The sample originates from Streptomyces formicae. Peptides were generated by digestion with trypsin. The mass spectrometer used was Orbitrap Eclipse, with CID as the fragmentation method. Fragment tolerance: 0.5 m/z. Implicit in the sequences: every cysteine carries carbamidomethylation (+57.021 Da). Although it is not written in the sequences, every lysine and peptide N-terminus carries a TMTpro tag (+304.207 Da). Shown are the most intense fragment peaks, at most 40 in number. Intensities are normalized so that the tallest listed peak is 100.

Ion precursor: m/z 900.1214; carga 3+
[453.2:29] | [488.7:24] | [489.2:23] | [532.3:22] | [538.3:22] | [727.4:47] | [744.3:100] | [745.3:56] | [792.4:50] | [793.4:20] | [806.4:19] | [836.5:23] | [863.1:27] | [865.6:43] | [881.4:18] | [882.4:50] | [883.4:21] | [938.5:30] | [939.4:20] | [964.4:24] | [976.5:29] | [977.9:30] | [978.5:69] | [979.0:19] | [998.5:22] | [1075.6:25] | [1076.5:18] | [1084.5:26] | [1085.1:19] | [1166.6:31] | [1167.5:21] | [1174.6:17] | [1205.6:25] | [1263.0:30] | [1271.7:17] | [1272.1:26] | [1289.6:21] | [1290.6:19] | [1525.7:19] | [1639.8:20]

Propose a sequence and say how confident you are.
  GDDTVIAVVDSGVDLGHPDLEDR - 0.99

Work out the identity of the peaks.
453.2 b6 2+ | 532.3 y4 | 538.3 b8 2+ | 727.4 y6-NH3 | 744.3 y6 | 745.3 y6 M+1 | 792.4 b5 | 793.4 b5 M+1 | 881.4 y7 | 938.5 y8 | 939.4 y8 M+1 | 976.5 b7 | 978.5 b17 2+ | 1075.6 b8 | 1076.5 b8 M+1 | 1084.5 b19 2+ | 1166.6 y10 | 1167.5 y10 M+1 | 1174.6 b9 | 1205.6 b21 2+ | 1263.0 b22 2+ | 1271.7 b10-H2O | 1289.6 b10 | 1290.6 b10 M+1

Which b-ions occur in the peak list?
b5, b6, b7, b8, b9, b10, b17, b19, b21 and b22.